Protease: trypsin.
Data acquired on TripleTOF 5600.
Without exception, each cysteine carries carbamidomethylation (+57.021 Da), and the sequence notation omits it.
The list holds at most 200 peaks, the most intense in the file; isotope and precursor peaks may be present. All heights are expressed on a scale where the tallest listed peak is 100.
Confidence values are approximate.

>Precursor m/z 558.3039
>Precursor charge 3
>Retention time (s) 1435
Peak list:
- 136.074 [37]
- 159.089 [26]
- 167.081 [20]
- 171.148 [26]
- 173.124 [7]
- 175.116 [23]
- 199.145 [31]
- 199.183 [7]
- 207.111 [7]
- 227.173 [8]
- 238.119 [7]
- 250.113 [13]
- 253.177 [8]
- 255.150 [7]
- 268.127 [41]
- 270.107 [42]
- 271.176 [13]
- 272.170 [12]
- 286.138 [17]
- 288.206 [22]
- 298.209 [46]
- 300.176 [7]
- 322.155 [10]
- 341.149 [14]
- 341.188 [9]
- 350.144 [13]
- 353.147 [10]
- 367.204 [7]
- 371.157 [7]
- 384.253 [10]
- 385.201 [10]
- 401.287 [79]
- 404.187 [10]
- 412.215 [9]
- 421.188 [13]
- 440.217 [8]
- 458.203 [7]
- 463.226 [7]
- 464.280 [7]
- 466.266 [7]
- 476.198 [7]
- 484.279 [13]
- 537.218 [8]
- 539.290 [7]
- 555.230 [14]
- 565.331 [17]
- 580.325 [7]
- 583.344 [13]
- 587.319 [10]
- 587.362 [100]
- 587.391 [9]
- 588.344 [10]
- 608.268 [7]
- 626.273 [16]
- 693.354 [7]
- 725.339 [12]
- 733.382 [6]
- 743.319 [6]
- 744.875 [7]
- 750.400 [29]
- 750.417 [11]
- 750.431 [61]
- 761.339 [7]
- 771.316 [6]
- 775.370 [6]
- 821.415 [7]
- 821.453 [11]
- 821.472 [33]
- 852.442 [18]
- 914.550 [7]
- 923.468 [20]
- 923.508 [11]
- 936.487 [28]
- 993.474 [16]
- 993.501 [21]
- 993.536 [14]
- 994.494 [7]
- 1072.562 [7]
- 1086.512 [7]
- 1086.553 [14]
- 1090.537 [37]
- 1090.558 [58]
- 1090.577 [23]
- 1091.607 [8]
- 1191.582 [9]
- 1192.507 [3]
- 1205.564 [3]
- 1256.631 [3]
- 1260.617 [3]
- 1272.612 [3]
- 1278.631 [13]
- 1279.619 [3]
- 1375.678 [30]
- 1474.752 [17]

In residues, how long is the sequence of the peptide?
Its length is 15 residues.

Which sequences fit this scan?
VVVPSTPGDAYWLLR
How sure: confident
Not ruled out: none close

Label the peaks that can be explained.
136.074 Imm-Y, 159.089 Imm-W, 171.148 a2, 175.116 y1, 199.145 b2, 199.183 int LL-CO, 227.173 int LL, 268.127 int PST-H2O, 270.107 int PGD, 271.176 y2-NH3, 286.138 int PST, 288.206 y2, 298.209 b3, 322.155 int YW-CO, 341.149 int PGDA, 350.144 int YW, 367.204 y5-NH3++, 371.157 int TPGD, 384.253 y3-NH3, 385.201 int VPST, 401.287 y3, 421.188 int AYW, 440.217 int PSTPG, 463.226 int YWL, 464.280 b5-H2O, 555.230 int PSTPGD, 565.331 b6-H2O, 583.344 b6, 587.319 y10-H2O++, 587.362 y4, 733.382 y5-NH3, 750.431 y5, 821.472 y6, 852.442 b9, 923.468 b10, 936.487 y7, 993.501 y8, 994.494 y8 isotope, 1072.562 y9-H2O, 1086.553 b11, 1090.577 y9, 1191.582 y10, 1260.617 y11-H2O, 1272.612 b12, 1278.631 y11, 1279.619 y11 isotope, 1375.678 y12, 1474.752 y13

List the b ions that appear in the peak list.
b2, b3, b6, b9, b10, b11 and b12.

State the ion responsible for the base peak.
The peak at m/z 587.362 comes from y4, that is, the last 4 residues (WLLR), charge 1+.